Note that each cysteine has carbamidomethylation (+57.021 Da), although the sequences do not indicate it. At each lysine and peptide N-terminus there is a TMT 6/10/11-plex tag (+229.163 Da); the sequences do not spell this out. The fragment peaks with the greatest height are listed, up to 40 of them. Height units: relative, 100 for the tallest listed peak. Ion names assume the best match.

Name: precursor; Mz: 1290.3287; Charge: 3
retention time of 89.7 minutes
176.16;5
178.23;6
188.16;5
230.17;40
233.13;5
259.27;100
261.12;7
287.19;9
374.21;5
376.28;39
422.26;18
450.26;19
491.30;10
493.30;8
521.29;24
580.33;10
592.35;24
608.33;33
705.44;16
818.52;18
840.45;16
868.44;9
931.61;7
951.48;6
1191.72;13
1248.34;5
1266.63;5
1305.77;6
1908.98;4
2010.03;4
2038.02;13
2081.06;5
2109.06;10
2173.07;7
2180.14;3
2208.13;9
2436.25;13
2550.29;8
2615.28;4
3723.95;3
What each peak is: 376.28 y1 +K | 491.30 y2 +D | 592.35 y3 +T | 705.44 y4 +I | 818.52 y5 +L | 931.61 y6 +I | 1191.72 y8 +PY | 1305.77 y9 +N | 287.19 b1 +G | 450.26 b2 +Y | 521.29 b3 +A | 608.33 b4 +S | 868.44 b6 +PY | 951.48 b7-CH4SO | 1266.63 b10-CH4SO | 2173.07 b16-CH4SO | 422.26 a2 | 493.30 a3 | 580.33 a4 | 840.45 a6 | 233.13 PY-CO internal | 261.12 PY internal | 374.21 PYI internal | 230.17 cleaved tag
Putative peptide: GYASPYM[+15.9949]VTDSDKM[+15.9949]EAVLDNPYILITDK (high, 90%)
PTMs: oxidation on M7 and oxidation on M14
Theoretical neutral mass: 3867.9771 Da
Precursor mass error: -3.3 ppm
Share of listed intensity explained: 64%
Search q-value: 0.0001

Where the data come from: Sample organism: Bacillus subtilis PY79. Proteolysis: trypsin. Mass spectrometer used: Orbitrap Fusion.